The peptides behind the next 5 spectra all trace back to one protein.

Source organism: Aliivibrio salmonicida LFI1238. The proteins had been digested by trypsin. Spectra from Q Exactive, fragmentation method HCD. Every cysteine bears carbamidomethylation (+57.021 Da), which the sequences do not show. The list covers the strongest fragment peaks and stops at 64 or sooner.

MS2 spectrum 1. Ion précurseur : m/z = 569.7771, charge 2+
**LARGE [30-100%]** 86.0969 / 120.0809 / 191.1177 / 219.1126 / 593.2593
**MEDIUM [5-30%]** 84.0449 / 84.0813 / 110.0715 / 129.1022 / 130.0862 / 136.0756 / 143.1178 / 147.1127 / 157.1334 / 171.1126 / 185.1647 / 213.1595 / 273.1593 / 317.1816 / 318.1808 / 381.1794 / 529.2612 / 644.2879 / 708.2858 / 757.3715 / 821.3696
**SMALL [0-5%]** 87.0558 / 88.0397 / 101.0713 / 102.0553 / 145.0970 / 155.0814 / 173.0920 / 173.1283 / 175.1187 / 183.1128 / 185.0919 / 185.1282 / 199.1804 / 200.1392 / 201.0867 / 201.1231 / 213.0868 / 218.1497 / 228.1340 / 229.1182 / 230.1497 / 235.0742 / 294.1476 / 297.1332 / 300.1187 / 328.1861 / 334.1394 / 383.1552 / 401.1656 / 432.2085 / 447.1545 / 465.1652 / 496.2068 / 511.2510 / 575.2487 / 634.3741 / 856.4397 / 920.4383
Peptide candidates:
* FAVLDPDSM(+15.99)K [99%]
Peak annotations:
147.1127,y1
294.1476,y2
381.1794,y3
496.2068,y4
593.2593,y5
297.1332,y5(2+)
708.2858,y6
821.3696,y7
920.4383,y8
219.1126,b2
318.1808,b3
129.1022,y1-H2O
130.0862,y1-NH3
230.1497,y2-CH4SO
317.1816,y3-CH4SO
432.2085,y4-CH4SO
529.2612,y5-CH4SO
575.2487,y5-H2O
644.2879,y6-CH4SO
757.3715,y7-CH4SO
856.4397,y8-CH4SO
191.1177,a2
143.1178,int AV-CO
171.1126,int AV
185.0919,int DP-CO
185.1647,int VL-CO
201.1231,int LD-CO
213.0868,int DP
213.1595,int VL
229.1182,int LD
235.0742,int SM(+15.99)
300.1187,int PDS
328.1861,int VLD
447.1545,int PDSM(+15.99)
84.0813,imm K-NH3
86.0969,imm L/I
88.0397,imm D
120.0809,imm F

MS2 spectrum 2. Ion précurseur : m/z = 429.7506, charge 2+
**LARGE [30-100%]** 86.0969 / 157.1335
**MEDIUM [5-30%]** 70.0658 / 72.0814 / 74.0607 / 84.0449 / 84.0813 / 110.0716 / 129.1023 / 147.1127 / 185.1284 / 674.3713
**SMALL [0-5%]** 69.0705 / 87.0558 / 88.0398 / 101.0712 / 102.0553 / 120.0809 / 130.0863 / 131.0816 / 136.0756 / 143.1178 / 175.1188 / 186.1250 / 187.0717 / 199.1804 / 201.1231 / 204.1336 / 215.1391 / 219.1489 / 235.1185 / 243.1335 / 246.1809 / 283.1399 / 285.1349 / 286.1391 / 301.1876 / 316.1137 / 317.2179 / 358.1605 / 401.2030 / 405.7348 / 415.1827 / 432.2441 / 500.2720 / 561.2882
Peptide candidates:
* AILEDAVK [99%]
Peak annotations:
147.1127,y1
246.1809,y2
317.2179,y3
432.2441,y4
561.2882,y5
674.3713,y6
185.1284,b2
129.1023,y1-H2O
130.0863,y1-NH3
157.1335,a2
187.0717,int DA
215.1391,int LE-CO
243.1335,int LE
286.1391,int DAV
316.1137,int EDA
358.1605,int LED
415.1827,int EDAV
72.0814,imm V
84.0449,imm E-H2O
84.0813,imm K-NH3
86.0969,imm L/I
88.0398,imm D
102.0553,imm E

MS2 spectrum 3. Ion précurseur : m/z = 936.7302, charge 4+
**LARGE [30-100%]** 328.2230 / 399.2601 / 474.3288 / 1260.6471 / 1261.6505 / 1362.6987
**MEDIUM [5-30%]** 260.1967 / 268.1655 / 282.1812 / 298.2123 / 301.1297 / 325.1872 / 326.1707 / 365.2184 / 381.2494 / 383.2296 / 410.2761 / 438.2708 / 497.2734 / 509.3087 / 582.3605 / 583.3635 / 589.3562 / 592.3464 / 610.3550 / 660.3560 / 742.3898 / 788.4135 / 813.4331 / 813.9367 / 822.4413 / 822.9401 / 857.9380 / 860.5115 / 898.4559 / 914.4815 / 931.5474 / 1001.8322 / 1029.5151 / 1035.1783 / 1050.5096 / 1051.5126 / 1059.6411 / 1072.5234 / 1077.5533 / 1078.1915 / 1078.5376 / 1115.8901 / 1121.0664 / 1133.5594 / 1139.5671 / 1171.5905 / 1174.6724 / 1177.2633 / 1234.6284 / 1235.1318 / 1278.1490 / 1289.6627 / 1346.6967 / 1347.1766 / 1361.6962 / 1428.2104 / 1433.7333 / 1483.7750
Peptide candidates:
* TIIAIETFYHSLNSPTELTEHGDDKASAIDTIIK [99%]
Peak annotations:
260.1967,y2
474.3288,y4
589.3562,y5
860.5115,y8
931.5474,y9
1059.6411,y10
1174.6724,y11
1483.7750,y14
742.3898,y14(2+)
1077.5533,y20(2+)
1121.0664,y21(2+)
1234.6284,y23(2+)
1278.1490,y24(2+)
1428.2104,y26(2+)
1035.1783,y28(3+)
1078.1915,y29(3+)
1115.8901,y30(3+)
1139.5671,y31(3+)
1177.2633,y32(3+)
328.2230,b3
399.2601,b4
381.2494,b4-H2O
298.2123,int IIA
1235.1318,y23(2+)+i
Another precursor seems to contribute: GGLPIATPIFDGAPESSIK (2+), giving b4 325.1872, b5 438.2708, b6 509.3087, b7 610.3550, y6 660.3560, y8 788.4135, y10 1050.5096, y12 1260.6471, y13 1361.6962

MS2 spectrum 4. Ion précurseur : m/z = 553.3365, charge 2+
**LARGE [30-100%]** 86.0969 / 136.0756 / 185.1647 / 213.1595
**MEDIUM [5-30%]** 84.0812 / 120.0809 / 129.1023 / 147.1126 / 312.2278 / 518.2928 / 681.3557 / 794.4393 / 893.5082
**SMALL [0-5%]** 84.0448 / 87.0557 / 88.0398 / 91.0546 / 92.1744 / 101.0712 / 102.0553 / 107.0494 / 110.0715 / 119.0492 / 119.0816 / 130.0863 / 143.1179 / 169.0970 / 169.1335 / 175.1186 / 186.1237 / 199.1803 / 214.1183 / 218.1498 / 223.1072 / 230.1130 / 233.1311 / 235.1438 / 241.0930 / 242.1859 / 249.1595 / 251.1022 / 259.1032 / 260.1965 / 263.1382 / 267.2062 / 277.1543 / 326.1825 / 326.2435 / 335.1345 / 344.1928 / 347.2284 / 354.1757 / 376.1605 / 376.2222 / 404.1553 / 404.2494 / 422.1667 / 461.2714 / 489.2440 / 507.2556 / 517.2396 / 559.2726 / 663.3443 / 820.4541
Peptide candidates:
* VLVIYGGGSIK [99%]
Peak annotations:
147.1126,y1
260.1965,y2
347.2284,y3
404.2494,y4
461.2714,y5
518.2928,y6
681.3557,y7
794.4393,y8
893.5082,y9
213.1595,b2
312.2278,b3
129.1023,y1-H2O
130.0863,y1-NH3
242.1859,y2-H2O
663.3443,y7-H2O
185.1647,a2
249.1595,int IY-CO
259.1032,int GGGS
277.1543,int IY
326.2435,int LVI
335.1345,int YGGG
376.2222,int VIY
84.0812,imm K-NH3
86.0969,imm L/I
136.0756,imm Y

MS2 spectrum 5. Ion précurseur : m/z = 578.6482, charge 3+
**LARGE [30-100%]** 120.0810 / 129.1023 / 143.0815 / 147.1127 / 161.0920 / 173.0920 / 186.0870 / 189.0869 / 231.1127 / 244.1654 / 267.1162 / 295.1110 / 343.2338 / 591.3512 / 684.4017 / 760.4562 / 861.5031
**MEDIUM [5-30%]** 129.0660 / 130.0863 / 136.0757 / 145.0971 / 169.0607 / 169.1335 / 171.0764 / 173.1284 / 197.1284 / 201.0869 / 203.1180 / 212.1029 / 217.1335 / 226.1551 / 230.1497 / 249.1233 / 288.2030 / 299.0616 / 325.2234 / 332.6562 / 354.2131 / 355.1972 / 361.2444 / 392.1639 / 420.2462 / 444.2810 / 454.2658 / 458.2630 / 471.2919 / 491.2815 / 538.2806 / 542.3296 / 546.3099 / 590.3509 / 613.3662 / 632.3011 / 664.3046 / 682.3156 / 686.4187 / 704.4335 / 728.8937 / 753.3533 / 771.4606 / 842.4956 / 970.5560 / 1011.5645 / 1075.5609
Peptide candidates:
* STQTKLPFM(+15.99)AAAVQPK [99%]
Peak annotations:
147.1127,y1
244.1654,y2
471.2919,y4
542.3296,y5
613.3662,y6
684.4017,y7
1075.5609,y10
538.2806,y10(2+)
189.0869,b2
129.1023,y1-H2O
130.0863,y1-NH3
226.1551,y2-H2O
354.2131,y3-H2O
355.1972,y3-NH3
454.2658,y4-NH3
1011.5645,y10-CH4SO
171.0764,b2-H2O
161.0920,a2
325.2234,int TKL-H2O
343.2338,int TKL
392.1639,int PFM(+15.99)
120.0810,imm F

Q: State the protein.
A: Iron-containing alcohol dehydrogenase (VSAL_I1094, B6EJ51).

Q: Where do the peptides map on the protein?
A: VLVIYGGGSIK (31-41), STQTKLPFMAAAVQPK (152-167), FAVLDPDSMK (168-177), TIIAIETFYHSLNSPTELTEHGDDKASAIDTIIK (319-352), AILEDAVK (375-382).

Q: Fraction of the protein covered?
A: 21% coverage, from 79 of 382 residues.